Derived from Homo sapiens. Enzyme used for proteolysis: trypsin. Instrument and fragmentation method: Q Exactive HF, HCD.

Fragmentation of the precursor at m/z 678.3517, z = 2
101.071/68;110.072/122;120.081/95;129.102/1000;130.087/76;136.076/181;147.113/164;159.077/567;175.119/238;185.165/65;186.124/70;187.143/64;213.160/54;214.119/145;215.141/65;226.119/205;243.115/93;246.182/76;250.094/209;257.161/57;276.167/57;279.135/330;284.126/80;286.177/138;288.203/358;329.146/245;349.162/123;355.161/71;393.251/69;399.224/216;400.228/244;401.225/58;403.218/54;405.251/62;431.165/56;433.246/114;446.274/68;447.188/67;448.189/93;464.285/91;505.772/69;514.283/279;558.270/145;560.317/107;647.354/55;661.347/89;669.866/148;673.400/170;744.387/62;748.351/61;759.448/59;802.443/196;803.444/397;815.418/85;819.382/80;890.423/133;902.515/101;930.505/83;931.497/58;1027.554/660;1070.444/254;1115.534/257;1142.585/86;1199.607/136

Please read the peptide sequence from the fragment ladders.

Precursor (2+) at m/z 678.3517: neutral mass 1354.689 Da.

y series, C-terminal residue first, counted from water plus a proton (19.018):
y1 175.119: +156.101 = R
y2 276.167: +101.048 = T
y4 446.274: +170.107 = maybe A + V, or G + L/I; order not shown
y5 560.317: +114.043 = N
y6 673.400: +113.083 = L/I
y7 802.443: +129.043 = E
y8 930.505: +128.062 = Q
y9 1027.554: +97.049 = P
y10 1142.585: +115.031 = D
y11 1199.607: +57.022 = G
Step from the last y ion to MH+: 156.09 = maybe R, or G + V; order not shown

b ions, from the N-terminus, starting at a proton (1.007):
b2 214.119: +213.112 = maybe G + R, or N + V; order not shown
b3 329.146: +115.027 = D

Combined: [156.09]GDPQELN[170.107]TR. These steps give only the mass of each gap. L is written for L/I.

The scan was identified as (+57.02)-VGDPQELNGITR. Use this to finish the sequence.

Gap 156.09 -> (+57.02)-V (156.090)
Gap 170.107 -> GI (170.106)
Total: 1354.684 Da calculated, 1354.689 Da from the precursor.

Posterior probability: 85%
Annotation: {"101.071": "imm Q", "129.102": "a1", "175.119": "y1", "186.124": "a2", "214.119": "b2", "276.167": "y2", "329.146": "b3", "355.161": "internal PQE", "446.274": "y4", "505.772": "y9-NH3++", "514.283": "y9++", "560.317": "y5", "673.400": "y6", "802.443": "y7", "930.505": "y8", "1027.554": "y9", "1142.585": "y10", "1199.607": "y11"}